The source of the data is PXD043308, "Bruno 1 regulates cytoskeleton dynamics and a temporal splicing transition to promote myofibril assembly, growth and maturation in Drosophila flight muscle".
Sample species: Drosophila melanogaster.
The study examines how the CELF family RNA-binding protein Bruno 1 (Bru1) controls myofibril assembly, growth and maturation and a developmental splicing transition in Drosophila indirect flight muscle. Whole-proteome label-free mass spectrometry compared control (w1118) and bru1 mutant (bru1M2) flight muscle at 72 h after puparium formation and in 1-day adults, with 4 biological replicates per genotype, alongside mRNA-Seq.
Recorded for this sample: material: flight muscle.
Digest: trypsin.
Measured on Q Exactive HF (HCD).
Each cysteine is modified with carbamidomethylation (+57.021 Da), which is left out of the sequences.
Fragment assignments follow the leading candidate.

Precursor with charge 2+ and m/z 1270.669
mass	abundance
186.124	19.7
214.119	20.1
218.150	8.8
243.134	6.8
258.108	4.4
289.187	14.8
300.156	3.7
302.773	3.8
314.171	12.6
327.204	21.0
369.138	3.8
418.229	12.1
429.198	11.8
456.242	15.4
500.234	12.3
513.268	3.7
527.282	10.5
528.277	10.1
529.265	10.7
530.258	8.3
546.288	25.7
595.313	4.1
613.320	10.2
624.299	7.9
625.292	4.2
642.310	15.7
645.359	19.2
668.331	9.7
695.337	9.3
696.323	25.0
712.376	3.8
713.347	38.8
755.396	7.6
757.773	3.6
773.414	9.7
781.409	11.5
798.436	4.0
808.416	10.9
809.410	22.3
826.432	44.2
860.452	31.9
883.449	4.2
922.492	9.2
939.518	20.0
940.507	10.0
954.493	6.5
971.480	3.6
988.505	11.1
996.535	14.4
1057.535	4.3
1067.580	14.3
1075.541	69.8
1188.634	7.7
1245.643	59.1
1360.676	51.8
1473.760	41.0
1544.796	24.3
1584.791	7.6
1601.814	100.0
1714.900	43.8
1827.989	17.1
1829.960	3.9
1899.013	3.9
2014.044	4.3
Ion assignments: 186.124 = a2, 214.119 = b2, 218.150 = y2, 243.134 = internal LE, 258.108 = internal QE, 289.187 = y3, 300.156 = internal DAL, 314.171 = internal LEA, 327.204 = b3, 418.229 = y4, 429.198 = internal LEAD, 456.242 = b4, 527.282 = b5, 528.277 = y5-H2O, 529.265 = y5-NH3, 546.288 = y5, 624.299 = b6-H2O, 625.292 = b6-NH3, 642.310 = b6, 645.359 = y6, 695.337 = b7-H2O, 696.323 = b7-NH3, 713.347 = b7, 755.396 = y7-H2O, 773.414 = y7, 798.436 = a8, 808.416 = b8-H2O, 809.410 = b8-NH3, 826.432 = b8, 860.452 = y8, 922.492 = b9-NH3, 939.518 = b9, 971.480 = y9-NH3, 988.505 = y9, 996.535 = b10, 1057.535 = y10-H2O, 1067.580 = b11, 1075.541 = y10, 1188.634 = y11, 1245.643 = y12, 1360.676 = y13, 1473.760 = y14, 1544.796 = y15, 1584.791 = y16-NH3, 1601.814 = y16, 1714.900 = y17, 1827.989 = y18, 1899.013 = y19, 2014.044 = y20
What it could be:
  NVLEADALLGAIDGISQSQVQEAAK	secure, 99%
Modified residues: none | Elemental formula: C108H182N30O40 | Calculated mass: 2539.3130 Da | Matched intensity: 91% | Protein's organism: Drosophila melanogaster | Order not fixed by the main ion series: N1-V2, A24-K25